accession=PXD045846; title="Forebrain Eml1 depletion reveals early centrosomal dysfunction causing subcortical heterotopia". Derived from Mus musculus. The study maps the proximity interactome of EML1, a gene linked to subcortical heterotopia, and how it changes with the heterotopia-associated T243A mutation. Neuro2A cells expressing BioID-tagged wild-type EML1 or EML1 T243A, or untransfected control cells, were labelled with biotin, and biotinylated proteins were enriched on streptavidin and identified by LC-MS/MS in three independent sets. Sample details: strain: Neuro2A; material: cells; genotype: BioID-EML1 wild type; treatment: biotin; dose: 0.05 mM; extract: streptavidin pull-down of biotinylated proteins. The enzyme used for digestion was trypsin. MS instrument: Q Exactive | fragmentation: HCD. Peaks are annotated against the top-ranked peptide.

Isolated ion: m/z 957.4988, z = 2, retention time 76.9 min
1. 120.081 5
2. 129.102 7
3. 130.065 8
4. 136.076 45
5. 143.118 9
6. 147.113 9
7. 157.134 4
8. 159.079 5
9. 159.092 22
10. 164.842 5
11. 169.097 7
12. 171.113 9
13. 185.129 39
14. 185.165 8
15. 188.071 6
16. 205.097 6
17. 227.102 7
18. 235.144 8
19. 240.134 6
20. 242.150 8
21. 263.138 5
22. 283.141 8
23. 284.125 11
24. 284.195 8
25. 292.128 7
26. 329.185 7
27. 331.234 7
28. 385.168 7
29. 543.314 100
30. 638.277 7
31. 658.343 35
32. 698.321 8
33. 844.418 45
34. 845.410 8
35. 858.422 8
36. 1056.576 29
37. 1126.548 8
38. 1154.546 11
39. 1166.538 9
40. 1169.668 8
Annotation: {"147.113": "y1 +K", "331.234": "y3 +AL", "543.314": "y5 +PD", "658.343": "y6 +D", "844.418": "y7 +W", "1056.576": "y9 +VI", "1169.668": "y10 +L", "185.129": "b2 +IA", "284.195": "b3 +V", "858.422": "b9", "129.102": "y1-H2O", "157.134": "a2", "143.118": "internal AV-CO", "171.113": "internal AV", "284.125": "internal PDA", "159.092": "imm W"}
Putative IDs:
- IAVGSDSDLVIWDPDALK (confidence 99%)
PTMs: none
Chemical formula: C86H136N20O29
Theoretical neutral mass: 1912.9782 Da
Precursor error: +2.5 ppm
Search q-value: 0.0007
Measured neutral mass: 1912.983 Da
Order taken from the database: I1-A2, G4-D8, V10-I11, P14-D15, A16-L17